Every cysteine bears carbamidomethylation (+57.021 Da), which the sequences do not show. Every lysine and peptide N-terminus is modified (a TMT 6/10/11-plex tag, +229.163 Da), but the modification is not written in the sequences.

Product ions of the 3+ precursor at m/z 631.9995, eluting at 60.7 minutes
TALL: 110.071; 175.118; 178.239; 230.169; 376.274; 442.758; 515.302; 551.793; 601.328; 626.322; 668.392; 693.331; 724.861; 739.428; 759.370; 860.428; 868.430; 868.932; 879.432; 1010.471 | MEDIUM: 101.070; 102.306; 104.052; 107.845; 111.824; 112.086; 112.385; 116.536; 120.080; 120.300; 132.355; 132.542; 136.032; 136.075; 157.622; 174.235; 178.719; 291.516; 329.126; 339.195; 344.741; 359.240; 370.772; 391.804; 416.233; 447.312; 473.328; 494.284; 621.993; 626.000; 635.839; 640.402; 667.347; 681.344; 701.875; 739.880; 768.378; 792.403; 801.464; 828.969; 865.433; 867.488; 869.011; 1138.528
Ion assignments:
101.070: Q immonium
104.052: M immonium
112.086: R-NH3 immonium
175.118: y1
230.169: whole tag
359.240: y3
416.233: b2
442.758: b6^2+
551.793: b8^2+
601.328: b9^2+
626.000: prec-H2O^3+
626.322: prec-NH3^3+
668.392: b4-NH3
681.344: b10^2+
693.331: y6
724.861: b11^2+
739.428: b5-NH3
739.880: y13^2+
759.370: b12-H2O^2+
768.378: b12^2+
792.403: y7
860.428: b14^2+
867.488: b6-NH3
879.432: y8
1010.471: y9
1138.528: y10
Plausible peptides:
#1 ADRLAQMSVCSSLAR, 99%
Modified residues: only the fixed ones; Elemental formula: C74[13C]4H137N24[15N]O25S2; Monoisotopic mass: 1892.9763 Da; Share of listed intensity explained: 51%; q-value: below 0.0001; Protein: 3'(2'),5'-bisphosphate nucleotidase 1 (BPNT1, M3XEI7); Protein positions: 50-64; Species: Felis catus; Observed mass: 1892.977 Da

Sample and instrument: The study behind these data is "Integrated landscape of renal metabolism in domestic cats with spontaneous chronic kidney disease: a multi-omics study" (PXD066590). The sample analysed here came from Felis catus. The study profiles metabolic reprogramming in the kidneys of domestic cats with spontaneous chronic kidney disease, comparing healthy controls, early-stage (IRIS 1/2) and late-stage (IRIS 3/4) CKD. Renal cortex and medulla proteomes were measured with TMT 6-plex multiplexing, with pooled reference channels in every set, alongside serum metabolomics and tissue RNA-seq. Recorded for this sample: material: kidney medulla. The protein sample was treated with trypsin for digestion. Instrument = Orbitrap Fusion Lumos.